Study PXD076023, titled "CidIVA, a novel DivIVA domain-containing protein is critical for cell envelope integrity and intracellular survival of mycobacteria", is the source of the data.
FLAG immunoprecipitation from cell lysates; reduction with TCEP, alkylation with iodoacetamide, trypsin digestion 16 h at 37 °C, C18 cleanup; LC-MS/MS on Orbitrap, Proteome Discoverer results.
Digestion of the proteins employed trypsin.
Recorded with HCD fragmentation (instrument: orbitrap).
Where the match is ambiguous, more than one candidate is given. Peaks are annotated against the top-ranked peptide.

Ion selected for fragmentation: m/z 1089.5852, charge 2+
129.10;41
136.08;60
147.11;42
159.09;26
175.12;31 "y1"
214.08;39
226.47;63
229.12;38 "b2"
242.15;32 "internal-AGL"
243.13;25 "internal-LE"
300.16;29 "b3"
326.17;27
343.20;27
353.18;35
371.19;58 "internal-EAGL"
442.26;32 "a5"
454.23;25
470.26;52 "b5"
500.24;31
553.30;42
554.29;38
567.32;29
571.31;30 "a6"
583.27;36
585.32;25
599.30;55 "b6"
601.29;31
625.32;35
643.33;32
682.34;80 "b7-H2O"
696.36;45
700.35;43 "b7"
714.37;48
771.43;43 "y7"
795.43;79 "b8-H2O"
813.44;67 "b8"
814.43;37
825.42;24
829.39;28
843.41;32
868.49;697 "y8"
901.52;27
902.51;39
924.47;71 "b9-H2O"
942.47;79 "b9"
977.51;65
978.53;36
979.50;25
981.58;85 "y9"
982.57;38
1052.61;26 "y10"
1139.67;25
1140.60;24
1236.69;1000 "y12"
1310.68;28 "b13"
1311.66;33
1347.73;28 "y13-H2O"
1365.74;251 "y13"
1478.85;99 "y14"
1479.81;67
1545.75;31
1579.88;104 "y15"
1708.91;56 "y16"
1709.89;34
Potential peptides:
- VEAGLETLEPSALPPGEVTIR | 0.99
Modified residues: none; Chemical formula: C96H160N24O33; Calculated monoisotopic mass: 2177.1580 Da; Precursor mass error: -1.0 ppm; Share of listed intensity explained: 71%; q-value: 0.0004; Precursor neutral mass: 2177.156 Da